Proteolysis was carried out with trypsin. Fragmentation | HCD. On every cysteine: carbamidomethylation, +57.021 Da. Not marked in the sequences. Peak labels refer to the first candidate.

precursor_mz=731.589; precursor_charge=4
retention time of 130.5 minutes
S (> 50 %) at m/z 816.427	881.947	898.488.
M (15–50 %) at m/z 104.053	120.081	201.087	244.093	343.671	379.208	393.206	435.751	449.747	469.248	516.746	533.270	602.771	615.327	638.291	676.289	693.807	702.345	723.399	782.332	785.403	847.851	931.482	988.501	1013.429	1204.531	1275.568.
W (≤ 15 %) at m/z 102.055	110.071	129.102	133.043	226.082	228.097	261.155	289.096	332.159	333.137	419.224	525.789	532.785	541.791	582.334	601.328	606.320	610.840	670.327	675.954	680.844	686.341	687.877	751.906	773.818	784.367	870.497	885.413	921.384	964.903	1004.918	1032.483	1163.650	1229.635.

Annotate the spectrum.
y3 +GGK = 261.155; y5 +GT = 419.224; y6 +N = 533.270; y7 +H = 670.327; y8 +N = 784.367; y9 +T = 885.413; y10 +F = 1032.483; y10(2+) = 516.746; y12 +GD = 1204.531; y12(2+) = 602.771; y13 +A = 1275.568; y13(2+) = 638.291; y15(2+) +CQ = 782.332; y16(2+) +M = 847.851; y17(2+) +F = 921.384; y18(2+) +S = 964.903; y19(2+) +P = 1013.429; y19(3+) = 675.954; b6 = 686.341; b6(2+) = 343.671; b7 +V = 785.403; b7(2+) = 393.206; b8 +I = 898.488; b8(2+) = 449.747; b10(2+) +PS = 541.791; b11 +F = 1229.635; b11(2+) = 615.327; b12(2+) +M = 680.844; y1-H2O = 129.102; y14-NH3(2+) = 693.807; y15-NH3(2+) = 773.818; y19-NH3(2+) = 1004.918; b3-H2O = 228.097; b10-H2O(2+) = 532.785; b11-H2O(2+) = 606.320; a8 = 870.497; internal AGD = 244.093; internal CQ = 289.096; internal PSF = 332.159; immonium M = 104.053; immonium H = 110.071; immonium F = 120.081; immonium C(cam) = 133.043; y19(3+) 13C = 676.289

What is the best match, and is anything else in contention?
GSTFHRVIPSFMCQAGDFTNHNGTGGK - 99%

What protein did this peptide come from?
Peptidyl-prolyl cis-trans isomerase F, mitochondrial (PPIF, P30405), residues 92 to 118.

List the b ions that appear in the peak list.
b6, b7, b8, b10, b11 and b12.